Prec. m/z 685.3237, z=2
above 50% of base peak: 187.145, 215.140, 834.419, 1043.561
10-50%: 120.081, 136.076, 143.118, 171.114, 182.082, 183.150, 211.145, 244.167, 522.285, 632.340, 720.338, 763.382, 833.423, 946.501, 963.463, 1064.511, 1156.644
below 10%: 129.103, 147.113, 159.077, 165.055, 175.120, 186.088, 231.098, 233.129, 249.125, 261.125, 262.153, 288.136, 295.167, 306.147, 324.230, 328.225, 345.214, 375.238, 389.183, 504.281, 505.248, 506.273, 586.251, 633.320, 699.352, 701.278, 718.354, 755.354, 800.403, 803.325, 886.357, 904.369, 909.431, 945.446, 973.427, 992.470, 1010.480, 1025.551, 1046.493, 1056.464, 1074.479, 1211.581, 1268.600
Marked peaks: y1 +R at 175.120, y2 +S at 262.153, y3 +L at 375.238, y4 +E at 504.281, y5 +Q at 632.340, y6 +M at 763.382, y7 +A at 834.419, y8 +E at 963.463, y9 +T at 1064.511, y10 +F at 1211.581, y11 +G at 1268.600, b2 +TG at 159.077, b3 +F at 306.147, y8-H2O at 945.446, y9-H2O at 1046.493, b3-H2O at 288.136, b4-H2O at 389.183, Imm-F at 120.081
Suggested sequence: TGFTEAMQELSR
Estimated confidence: very strong
Modifications: none
Mass error: -1.1 ppm
Measured neutral mass: 1368.633 Da
Another precursor seems to contribute: TIIPLISQC[+57.0215]TPK (2+), giving y1 at 147.113, b2 at 215.140, y2 at 244.167, b3 at 328.225, y3 at 345.214, y4 at 505.248, y6 at 720.338, y7 at 833.423, y9 at 1043.561, y10 at 1156.644

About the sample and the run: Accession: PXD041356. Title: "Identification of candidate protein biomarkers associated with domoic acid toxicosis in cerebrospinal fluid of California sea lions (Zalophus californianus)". Organism(s): Zalophus californianus. Proteomics of cerebrospinal fluid from stranded California sea lions to find candidate biomarkers of domoic acid toxicosis. Animals were grouped as acute toxicosis (n=8), chronic toxicosis (n=19) or no toxicosis (n=13), with 40 post-mortem CSF samples analysed label-free. Sample details: material: cerebrospinal fluid; setting: stranded animals in rehabilitation, collected post-mortem. Protein cleavage by trypsin. The mass spectrometer used for acquisition was Orbitrap Fusion Lumos.